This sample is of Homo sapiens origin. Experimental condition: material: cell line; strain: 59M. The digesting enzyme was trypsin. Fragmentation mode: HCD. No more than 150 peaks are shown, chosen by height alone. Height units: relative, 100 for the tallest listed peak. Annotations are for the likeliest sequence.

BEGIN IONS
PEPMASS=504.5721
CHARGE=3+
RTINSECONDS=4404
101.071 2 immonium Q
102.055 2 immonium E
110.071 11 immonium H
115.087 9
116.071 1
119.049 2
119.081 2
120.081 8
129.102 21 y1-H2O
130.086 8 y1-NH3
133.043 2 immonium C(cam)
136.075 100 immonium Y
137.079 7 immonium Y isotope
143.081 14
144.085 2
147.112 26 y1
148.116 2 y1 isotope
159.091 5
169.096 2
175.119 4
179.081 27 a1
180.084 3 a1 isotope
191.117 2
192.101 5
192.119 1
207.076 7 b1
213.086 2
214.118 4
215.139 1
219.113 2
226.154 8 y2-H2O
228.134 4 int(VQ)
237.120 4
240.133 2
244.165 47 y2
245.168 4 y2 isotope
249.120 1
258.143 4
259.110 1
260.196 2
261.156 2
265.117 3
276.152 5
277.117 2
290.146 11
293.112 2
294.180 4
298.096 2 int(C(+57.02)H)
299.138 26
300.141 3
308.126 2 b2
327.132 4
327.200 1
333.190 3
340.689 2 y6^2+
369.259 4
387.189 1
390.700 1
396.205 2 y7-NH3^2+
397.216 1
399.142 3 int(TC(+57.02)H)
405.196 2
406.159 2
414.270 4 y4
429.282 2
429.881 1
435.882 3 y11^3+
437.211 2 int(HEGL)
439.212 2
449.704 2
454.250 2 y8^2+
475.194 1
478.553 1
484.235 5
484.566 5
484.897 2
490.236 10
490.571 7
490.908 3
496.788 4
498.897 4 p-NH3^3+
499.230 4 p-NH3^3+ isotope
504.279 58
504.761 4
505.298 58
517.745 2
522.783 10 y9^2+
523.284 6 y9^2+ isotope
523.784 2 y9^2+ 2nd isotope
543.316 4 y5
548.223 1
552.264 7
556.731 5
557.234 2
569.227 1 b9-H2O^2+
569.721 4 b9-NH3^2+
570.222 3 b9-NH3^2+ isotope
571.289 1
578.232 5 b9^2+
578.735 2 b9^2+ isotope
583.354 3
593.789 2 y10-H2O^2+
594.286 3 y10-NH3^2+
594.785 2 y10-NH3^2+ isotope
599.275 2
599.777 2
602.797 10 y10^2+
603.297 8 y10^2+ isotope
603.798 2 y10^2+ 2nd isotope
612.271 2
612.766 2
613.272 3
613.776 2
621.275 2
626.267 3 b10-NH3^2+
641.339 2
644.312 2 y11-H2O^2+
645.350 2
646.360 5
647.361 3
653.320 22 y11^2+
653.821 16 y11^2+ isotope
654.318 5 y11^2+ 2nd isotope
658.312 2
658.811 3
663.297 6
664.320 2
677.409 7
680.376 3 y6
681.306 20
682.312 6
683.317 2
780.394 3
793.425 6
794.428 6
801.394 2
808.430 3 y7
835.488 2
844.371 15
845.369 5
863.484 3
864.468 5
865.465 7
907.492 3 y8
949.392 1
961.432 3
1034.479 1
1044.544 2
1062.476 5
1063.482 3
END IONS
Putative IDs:
1. (+43.01)-YTC(+57.02)HVQHEGLPK: 0.99
Molecular formula: C65H98N20O20S
Theoretical neutral mass: 1510.6987 Da
Share of listed intensity explained: 47%
Precursor neutral mass: 1510.694 Da
Order not fixed by the main ion series: none